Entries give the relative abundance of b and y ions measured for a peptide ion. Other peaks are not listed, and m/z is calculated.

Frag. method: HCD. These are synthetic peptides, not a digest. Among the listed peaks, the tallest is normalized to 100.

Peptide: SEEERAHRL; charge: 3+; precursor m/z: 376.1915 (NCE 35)
132.102/2.9 <y1>
213.135/4.1 <y3 2+>
217.082/15.7 <b2>
248.653/3.7 <y4 2+>
288.203/15.5 <y2>
326.704/19.3 <y5 2+>
391.225/60.5 <y6 2+>
425.262/27.6 <y3>
455.746/100.0 <y7 2+>
496.299/38.2 <y4>
520.268/48.3 <y8 2+>

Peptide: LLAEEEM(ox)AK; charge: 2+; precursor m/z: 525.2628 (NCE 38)
147.113/43.9 <y1>
218.150/17.3 <y2>
227.175/79.2 <b2>
298.213/5.9 <b3>
365.185/29.2 <y3>
494.228/26.7 <y4>
623.271/32.0 <y5>
752.313/33.9 <y6>
823.350/100.0 <y7>
936.434/18.5 <y8>

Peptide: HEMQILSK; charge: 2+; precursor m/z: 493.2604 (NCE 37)
147.113/35.4 <y1>
234.145/61.1 <y2>
263.608/5.1 <b4 2+>
267.109/60.8 <b2>
347.229/19.0 <y3>
398.149/24.3 <b3>
460.313/7.0 <y4>
526.208/100.0 <b4>
588.372/3.1 <y5>
639.292/58.6 <b5>
719.412/9.6 <y6>
752.376/6.3 <b6>
848.455/8.8 <y7>

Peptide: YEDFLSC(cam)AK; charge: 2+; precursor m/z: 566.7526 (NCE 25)
147.113/2.2 <y1>
218.150/1.8 <y2>
293.113/50.6 <b2>
363.186/0.3 <y6 2+>
378.181/5.1 <y3>
408.140/20.2 <b3>
420.700/0.1 <y7 2+>
465.213/26.5 <y4>
485.221/0.6 <y8 2+>
555.209/4.2 <b4>
578.297/23.7 <y5>
668.293/2.6 <b5>
725.365/21.1 <y6>
755.325/0.6 <b6>
840.392/100.0 <y7>
915.355/0.3 <b7>
969.435/19.2 <y8>
986.392/0.3 <b8>

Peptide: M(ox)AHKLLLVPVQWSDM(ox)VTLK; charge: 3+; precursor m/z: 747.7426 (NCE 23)
147.113/7.0 <y1>
260.197/5.2 <y2>
361.245/3.7 <y3>
412.247/5.8 <b7 2+>
461.781/30.3 <b8 2+>
510.307/20.2 <b9 2+>
559.841/13.3 <b10 2+>
562.276/8.3 <y9 2+>
623.871/19.9 <b11 2+>
660.337/100.0 <y11 2+>
709.871/4.0 <y12 2+>
716.910/9.4 <b12 2+>
722.375/11.1 <y6>
809.407/31.0 <y7>
823.486/9.9 <b7>
891.458/9.9 <b15 2+>
922.554/59.4 <b8>
995.487/34.7 <y8>
1118.675/4.5 <b10>
1123.545/21.7 <y9>
1222.614/6.4 <y10>
1319.666/21.2 <y11>

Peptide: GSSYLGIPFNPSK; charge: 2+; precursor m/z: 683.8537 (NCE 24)
145.061/1.0 <b2>
147.113/0.9 <y1>
232.093/2.1 <b3>
234.145/1.0 <y2>
331.198/16.1 <y3>
345.184/0.7 <y6 2+>
395.156/7.6 <b4>
401.727/0.2 <y7 2+>
445.241/4.0 <y4>
486.779/0.6 <y9 2+>
508.240/10.1 <b5>
565.262/6.8 <b6>
568.311/1.0 <y10 2+>
592.309/1.5 <y5>
611.827/0.4 <y11 2+>
678.346/10.5 <b7>
689.362/100.0 <y6>
775.398/0.3 <b8>
802.446/8.0 <y7>
859.467/53.8 <y8>
922.467/0.4 <b9>
972.551/14.3 <y9>
1036.510/1.1 <b10>
1133.563/0.1 <b11>
1135.615/1.5 <y10>
1220.595/0.1 <b12>
1222.647/0.6 <y11>

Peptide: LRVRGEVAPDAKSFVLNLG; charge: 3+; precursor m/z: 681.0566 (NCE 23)
189.123/20.5 <y2>
303.166/24.0 <y3>
416.250/13.7 <y4>
441.269/20.3 <b8 2+>
547.309/74.0 <b10 2+>
582.828/21.5 <b11 2+>
646.875/42.2 <b12 2+>
662.387/10.4 <y6>
763.926/17.6 <b14 2+>
813.460/73.7 <b15 2+>
870.002/100.0 <b16 2+>
927.023/36.2 <b17 2+>

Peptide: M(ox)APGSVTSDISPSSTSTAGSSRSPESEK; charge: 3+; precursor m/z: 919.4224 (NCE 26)
219.080/49.0 <b2>
363.187/6.9 <y3>
373.154/7.3 <b4>
460.186/8.6 <b5>
559.254/15.8 <b6>
847.895/24.5 <y17 2+>
891.411/53.8 <y18 2+>
947.953/14.0 <y19 2+>
1005.467/21.8 <y20 2+>
1048.983/29.7 <y21 2+>
1099.506/89.0 <y22 2+>
1149.041/31.1 <y23 2+>
1192.557/8.8 <y24 2+>
1221.067/15.4 <y25 2+>
1269.594/100.0 <y26 2+>

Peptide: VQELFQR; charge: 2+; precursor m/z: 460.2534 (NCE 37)
175.119/38.1 <y1>
228.134/26.6 <b2>
303.178/22.0 <y2>
357.177/6.0 <b3>
450.246/42.5 <y3>
563.330/57.7 <y4>
692.373/100.0 <y5>
820.431/24.5 <y6>

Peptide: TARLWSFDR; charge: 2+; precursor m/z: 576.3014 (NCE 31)
173.092/20.3 <b2>
175.119/100.0 <y1>
329.193/9.2 <b3>
442.277/4.2 <b4>
490.259/3.8 <y7 2+>
524.246/15.1 <y4>
525.778/3.1 <y8 2+>
628.357/10.7 <b5>
710.326/36.0 <y5>
715.389/10.4 <b6>
823.410/38.8 <y6>
977.484/87.9 <b8>

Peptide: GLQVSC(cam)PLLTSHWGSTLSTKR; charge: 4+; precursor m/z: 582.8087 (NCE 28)
171.113/13.8 <b2>
175.119/3.4 <y1>
299.171/24.7 <b3>
302.692/1.5 <y5 2+>
353.216/1.7 <y6 2+>
398.240/4.2 <b4>
404.262/1.0 <y3>
425.243/0.8 <y8 2+>
454.237/1.7 <y12 3+>
485.272/1.8 <b5>
491.294/5.7 <y4>
491.932/3.2 <y13 3+>
518.283/3.6 <y9 2+>
529.626/0.9 <y14 3+>
561.977/43.0 <y15 3+>
586.812/4.3 <y10 2+>
604.378/2.2 <y5>
615.321/23.2 <y16 3+>
630.328/5.8 <y11 2+>
644.332/5.8 <y17 3+>
677.354/6.1 <y18 3+>
680.852/21.0 <y12 2+>
720.041/1.1 <y19 3+>
737.394/26.1 <y13 2+>
768.885/1.4 <b14 2+>
792.457/1.7 <y7>
793.936/8.5 <y14 2+>
842.462/100.0 <y15 2+>
849.479/7.3 <y8>
922.478/7.0 <y16 2+>
965.994/14.7 <y17 2+>
1035.558/4.6 <y9>
1172.617/1.4 <y10>
1360.697/1.4 <y12>

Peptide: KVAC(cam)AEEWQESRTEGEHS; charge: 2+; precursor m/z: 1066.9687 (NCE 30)
243.109/46.8 <y2>
299.208/10.2 <b3>
429.173/24.1 <y4>
459.238/15.5 <b4>
530.276/13.2 <b5>
659.318/9.7 <b6>
788.361/29.1 <b7>
788.365/29.1 <b13 2+>
902.396/26.0 <y8>
945.918/22.9 <b16 2+>
953.387/76.7 <y16 2+>
1002.921/24.0 <y17 2+>
1014.447/100.0 <b17 2+>
1031.439/29.2 <y9>
1159.497/15.1 <y10>
1231.541/10.8 <b10>